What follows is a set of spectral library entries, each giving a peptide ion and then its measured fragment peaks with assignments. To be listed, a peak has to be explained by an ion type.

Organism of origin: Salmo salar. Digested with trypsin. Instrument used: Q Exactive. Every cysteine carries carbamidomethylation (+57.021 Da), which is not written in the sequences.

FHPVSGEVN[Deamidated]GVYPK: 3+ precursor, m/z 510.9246
[169.133:19] <int PV-CO>;
[187.071:9] <int GE>;
[197.128:12] <int PV>;
[226.155:21] <y2-H2O+>;
[244.165:100] <y2+>;
[257.140:9] <a2+>;
[272.124:18] <int VN[Deamidated]G>;
[284.159:10] <int PVS>;
[285.134:71] <b2+>;
[341.184:10] <int PVSG>;
[364.177:3] <b3-H2O+>;
[382.186:6] <b3+>;
[389.218:3] <y3-H2O+>;
[407.232:31] <y3+>;
[435.188:5] <int N[Deamidated]GVY>;
[470.225:35] <int PVSGE>;
[481.256:9] <b4+>;
[506.300:3] <y4+>;
[550.275:4] <b5-H2O+>;
[563.319:22] <y5+>;
[568.285:6] <b5+>;
[607.295:8] <b6-H2O+>;
[625.309:13] <b6+>;
[678.345:82] <y6+>;
[726.354:10] <a7+>;
[736.338:3] <b7-H2O+>;
[754.351:42] <b7+>;
[777.414:10] <y7+>;
[853.426:1] <b8+>
Match probability: 99%